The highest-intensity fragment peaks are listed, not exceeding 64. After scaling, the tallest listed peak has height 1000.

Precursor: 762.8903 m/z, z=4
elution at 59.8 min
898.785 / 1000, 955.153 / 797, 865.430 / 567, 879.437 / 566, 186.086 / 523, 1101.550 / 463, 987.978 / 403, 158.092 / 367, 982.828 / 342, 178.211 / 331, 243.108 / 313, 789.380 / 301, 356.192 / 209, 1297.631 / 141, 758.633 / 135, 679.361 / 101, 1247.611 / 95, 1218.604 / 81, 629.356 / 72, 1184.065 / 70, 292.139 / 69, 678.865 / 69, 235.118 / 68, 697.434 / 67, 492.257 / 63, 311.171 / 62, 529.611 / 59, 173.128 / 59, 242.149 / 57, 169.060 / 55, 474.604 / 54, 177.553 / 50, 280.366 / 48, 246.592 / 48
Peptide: NAGLVTGPHPDEFEALAGRC(cam)PVFRLDPL (60%)
Peak assignments:
* 1101.550 = y19^2+
* 1297.631 = y23^2+
* 865.430 = y23^3+
* 955.153 = y26^3+
* 186.086 = b2
* 243.108 = b3
* 356.192 = b4
* 169.060 = b2-NH3
* 158.092 = a2
* 758.633 = p-NH3^4+
* 235.118 = int(PH)
* 242.149 = int(AGL)
* 292.139 = int(GPH)

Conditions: The sample is from Mycolicibacterium smegmatis. Sample details: material: cells; genotype: ApeB-FLAG; treatment: anhydrotetracycline induction; dose: 10 ng/mL anhydrotetracycline; time: stationary phase (24 h); medium: Middlebrook 7H9 with 0.2% glycerol and 0.05% Tween 80; extract: anti-FLAG immunoprecipitation eluate. Digestion: trypsin. The instrument was Orbitrap Fusion Lumos, and the fragmentation method was HCD.